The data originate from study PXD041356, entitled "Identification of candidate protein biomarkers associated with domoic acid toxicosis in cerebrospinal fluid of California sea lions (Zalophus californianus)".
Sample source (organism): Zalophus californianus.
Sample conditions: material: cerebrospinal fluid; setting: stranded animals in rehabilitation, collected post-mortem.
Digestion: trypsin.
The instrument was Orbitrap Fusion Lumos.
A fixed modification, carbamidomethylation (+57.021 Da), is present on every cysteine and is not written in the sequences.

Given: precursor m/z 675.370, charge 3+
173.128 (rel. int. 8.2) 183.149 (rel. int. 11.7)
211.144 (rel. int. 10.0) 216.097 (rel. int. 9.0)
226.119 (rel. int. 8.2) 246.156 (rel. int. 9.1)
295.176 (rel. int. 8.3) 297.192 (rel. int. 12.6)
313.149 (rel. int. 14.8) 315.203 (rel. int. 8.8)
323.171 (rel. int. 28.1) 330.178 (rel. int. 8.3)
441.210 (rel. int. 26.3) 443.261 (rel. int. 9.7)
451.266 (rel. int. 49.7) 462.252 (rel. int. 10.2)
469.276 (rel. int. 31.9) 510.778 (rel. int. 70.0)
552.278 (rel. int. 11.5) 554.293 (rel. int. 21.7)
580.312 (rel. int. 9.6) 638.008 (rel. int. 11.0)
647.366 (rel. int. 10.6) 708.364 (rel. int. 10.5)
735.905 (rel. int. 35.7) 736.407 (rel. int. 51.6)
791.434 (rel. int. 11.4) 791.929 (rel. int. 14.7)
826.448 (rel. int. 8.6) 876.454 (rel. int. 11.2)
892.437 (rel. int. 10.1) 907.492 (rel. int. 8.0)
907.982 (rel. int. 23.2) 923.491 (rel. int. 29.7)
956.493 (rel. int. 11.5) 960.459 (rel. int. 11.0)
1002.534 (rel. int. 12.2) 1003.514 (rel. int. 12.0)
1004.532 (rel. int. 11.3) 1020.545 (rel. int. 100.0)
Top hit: LPSQQPGPAKPPTQQPGPAK (confidence 0.90)
Modifications: none; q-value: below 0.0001; Source protein: Protein piccolo (PCLO, A0A6P9FBJ6); Taxon: Zalophus californianus
Interpreted peaks: y10 1020.55, y10²⁺ 510.78, y15²⁺ M+1 736.41, int PGPAK 451.27, y15²⁺ 735.91, y5 469.28, y9 923.49, int PGPA 323.17, int PSQQ 441.21, b5 554.29, int PSQ 313.15, y16-NH3²⁺ M+1 791.93, y3-H2O 297.19, y10-H2O 1002.53, y10-NH3 1003.51, a2 183.15, int PPTQQ 552.28, y16-NH3²⁺ 791.43, b9 876.45, b7 708.36, y9²⁺ 462.25, b2 211.14, y6-NH3 580.31, int SQ 216.10, y3 315.20, y8 826.45, int QP 226.12, y18²⁺ 907.49